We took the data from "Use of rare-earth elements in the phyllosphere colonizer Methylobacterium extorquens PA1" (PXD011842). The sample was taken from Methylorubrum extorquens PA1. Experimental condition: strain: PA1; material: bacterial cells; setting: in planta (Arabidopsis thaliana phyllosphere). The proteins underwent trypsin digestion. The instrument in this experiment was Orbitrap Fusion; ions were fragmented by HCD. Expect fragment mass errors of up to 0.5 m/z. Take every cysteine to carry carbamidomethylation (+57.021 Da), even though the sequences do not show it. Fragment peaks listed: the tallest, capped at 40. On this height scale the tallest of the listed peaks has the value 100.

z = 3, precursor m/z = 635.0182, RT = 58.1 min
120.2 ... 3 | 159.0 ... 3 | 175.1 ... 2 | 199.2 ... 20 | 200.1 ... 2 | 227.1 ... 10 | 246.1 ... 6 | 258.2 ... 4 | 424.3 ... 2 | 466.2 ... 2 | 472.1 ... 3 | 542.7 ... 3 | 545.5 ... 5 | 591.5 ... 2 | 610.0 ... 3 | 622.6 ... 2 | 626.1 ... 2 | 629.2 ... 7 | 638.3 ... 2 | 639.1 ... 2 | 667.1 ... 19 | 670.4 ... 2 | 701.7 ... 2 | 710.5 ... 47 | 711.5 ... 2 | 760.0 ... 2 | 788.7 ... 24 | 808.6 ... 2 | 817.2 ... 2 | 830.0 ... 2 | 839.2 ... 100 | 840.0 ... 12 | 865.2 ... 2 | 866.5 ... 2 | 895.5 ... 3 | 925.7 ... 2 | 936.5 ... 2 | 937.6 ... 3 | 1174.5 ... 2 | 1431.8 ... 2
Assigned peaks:
839.2 y(17)(2+)
710.5 y(14)(2+)
788.7 y(16)(2+)
199.2 a(2)
667.1 y(13)(2+)
227.1 b(2)
246.1 y(2)
545.5 y(10)(2+)
610.0 y(11)(2+)
895.5 y(18)(2+)
120.2 immonium F
670.4 y(6)-17
638.3 y(12)(2+)
466.2 b(5)-18
175.1 y(1)
Top candidate: IITGVSGGEFGVVGRVEAR
How sure: almost certain
Other possibilities: none
Theoretical neutral mass: 1902.0323 Da; Error: +0.2 ppm; Measured neutral mass: 1902.033 Da